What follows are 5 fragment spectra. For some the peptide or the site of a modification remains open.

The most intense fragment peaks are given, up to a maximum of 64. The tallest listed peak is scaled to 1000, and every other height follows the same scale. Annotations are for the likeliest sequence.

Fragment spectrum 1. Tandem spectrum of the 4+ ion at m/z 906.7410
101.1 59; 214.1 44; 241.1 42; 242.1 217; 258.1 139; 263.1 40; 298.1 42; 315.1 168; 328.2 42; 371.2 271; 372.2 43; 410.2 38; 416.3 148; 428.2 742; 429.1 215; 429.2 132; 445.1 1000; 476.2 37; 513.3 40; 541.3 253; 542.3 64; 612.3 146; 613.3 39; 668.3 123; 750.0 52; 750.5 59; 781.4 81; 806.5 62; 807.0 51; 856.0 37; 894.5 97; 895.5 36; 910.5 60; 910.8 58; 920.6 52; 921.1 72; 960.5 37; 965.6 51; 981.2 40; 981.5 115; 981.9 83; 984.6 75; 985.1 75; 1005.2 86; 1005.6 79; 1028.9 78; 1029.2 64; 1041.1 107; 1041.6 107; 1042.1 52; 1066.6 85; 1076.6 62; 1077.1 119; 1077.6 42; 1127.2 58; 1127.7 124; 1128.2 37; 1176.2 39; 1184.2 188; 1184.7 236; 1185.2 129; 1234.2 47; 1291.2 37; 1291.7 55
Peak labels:
b8++	371.2
y4	416.3
y5-NH3	513.3
y16++	1041.1
y19++	1184.2
Ranking:
1) [Acetyl]-AEEGIAAGGVM[Oxidation]DVNTALQEVLK[iTRAQ8plex]TALIHNGLAR [strong, 90%]
Theoretical neutral mass: 3622.9296 Da | Intensity explained: 11% | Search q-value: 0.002

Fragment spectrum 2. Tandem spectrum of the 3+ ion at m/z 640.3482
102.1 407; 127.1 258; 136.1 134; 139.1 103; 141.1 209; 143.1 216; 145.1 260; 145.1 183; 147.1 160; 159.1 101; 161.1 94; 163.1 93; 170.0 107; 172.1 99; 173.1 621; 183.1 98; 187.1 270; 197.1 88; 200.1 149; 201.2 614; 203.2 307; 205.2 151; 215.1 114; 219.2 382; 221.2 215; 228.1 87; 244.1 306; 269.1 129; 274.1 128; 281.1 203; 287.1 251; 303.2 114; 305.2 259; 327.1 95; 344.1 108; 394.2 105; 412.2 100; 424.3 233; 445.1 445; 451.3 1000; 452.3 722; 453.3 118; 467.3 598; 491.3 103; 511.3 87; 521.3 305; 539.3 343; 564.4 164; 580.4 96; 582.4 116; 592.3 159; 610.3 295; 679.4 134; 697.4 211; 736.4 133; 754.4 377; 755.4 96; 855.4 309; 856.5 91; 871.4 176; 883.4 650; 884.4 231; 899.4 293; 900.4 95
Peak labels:
a1	424.3
y1	451.3
a3	582.4
b3-H2O	592.3
b3	610.3
b4-H2O	679.4
b4	697.4
b5-H2O	736.4
b5	754.4
b5 isotope	755.4
Ranking:
1) [iTRAQ8plex]-M[Oxidation]ASSGPTTNRSGK[iTRAQ8plex] selected as M+1 [very weak, 20%]
2) [iTRAQ8plex]-EFLQLIGYSNFQR [very weak, 15%]
3) something unlisted [moderate, 65%]
The fragments do not clearly separate these candidates.

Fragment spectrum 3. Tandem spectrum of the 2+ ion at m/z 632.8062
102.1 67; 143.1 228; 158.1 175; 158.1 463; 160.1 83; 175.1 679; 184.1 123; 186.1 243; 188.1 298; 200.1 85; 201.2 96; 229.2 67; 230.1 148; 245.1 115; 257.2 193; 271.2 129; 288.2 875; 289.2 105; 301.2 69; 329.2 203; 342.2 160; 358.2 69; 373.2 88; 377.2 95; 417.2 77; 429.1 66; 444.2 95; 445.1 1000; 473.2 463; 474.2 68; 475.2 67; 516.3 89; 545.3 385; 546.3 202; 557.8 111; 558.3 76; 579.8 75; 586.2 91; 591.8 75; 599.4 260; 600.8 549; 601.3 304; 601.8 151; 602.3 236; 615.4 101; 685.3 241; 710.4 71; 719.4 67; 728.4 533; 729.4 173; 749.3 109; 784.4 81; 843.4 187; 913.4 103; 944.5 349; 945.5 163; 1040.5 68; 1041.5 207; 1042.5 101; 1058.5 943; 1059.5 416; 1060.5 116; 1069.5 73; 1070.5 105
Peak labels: -
Ranking: not identified

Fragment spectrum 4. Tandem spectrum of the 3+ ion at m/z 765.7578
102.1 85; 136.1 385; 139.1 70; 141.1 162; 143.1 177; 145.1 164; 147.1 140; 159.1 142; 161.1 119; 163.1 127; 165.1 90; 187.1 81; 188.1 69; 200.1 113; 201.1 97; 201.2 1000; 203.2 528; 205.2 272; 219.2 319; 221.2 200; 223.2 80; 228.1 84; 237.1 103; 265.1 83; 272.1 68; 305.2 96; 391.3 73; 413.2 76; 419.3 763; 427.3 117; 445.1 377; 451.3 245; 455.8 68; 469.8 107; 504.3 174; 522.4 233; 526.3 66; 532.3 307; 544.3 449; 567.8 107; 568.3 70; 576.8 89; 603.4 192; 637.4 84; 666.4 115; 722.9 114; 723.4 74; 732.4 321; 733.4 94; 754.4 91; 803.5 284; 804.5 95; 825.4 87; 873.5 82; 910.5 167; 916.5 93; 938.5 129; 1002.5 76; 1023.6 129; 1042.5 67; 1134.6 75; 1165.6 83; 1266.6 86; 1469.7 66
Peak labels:
y1-H2O	102.1
y2	221.2
y13-H2O	1134.6
Ranking:
1) [iTRAQ8plex]-VLRQEAAAGPPPAAGLSSPTT [weak, 50%]
2) something unlisted [weak, 50%]

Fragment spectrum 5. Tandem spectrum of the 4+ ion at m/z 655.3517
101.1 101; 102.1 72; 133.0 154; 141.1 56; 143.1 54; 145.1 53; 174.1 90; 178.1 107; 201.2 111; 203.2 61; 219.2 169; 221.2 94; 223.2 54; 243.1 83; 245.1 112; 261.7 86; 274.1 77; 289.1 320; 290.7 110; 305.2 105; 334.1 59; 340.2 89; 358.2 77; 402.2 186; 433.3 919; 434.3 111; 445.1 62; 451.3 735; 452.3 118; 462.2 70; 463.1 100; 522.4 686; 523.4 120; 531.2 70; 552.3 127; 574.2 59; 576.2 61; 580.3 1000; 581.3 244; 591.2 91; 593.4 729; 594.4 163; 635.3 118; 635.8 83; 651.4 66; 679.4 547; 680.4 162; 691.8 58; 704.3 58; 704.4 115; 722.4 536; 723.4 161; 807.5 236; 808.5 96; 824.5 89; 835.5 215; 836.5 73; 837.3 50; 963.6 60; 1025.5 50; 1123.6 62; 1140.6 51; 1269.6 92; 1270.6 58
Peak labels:
y3++	145.1
y4++	223.2
y3	289.1
b3++	340.2
b8++	591.2
a3	651.4
b3	679.4
b3 isotope	680.4
Ranking:
1) [iTRAQ8plex]-M[Oxidation]ARLPGHPEVPGAEPGSAVRGGR [weak, 55%]
2) something unlisted [weak, 45%]

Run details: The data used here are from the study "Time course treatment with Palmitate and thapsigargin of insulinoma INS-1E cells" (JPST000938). This sample is of Rattus rattus origin. Proteins were subjected to digestion with trypsin. Spectra were acquired by HCD fragmentation; the instrument was LTQ Orbitrap Velos. The fragment scans are low resolution (about ±0.5 m/z).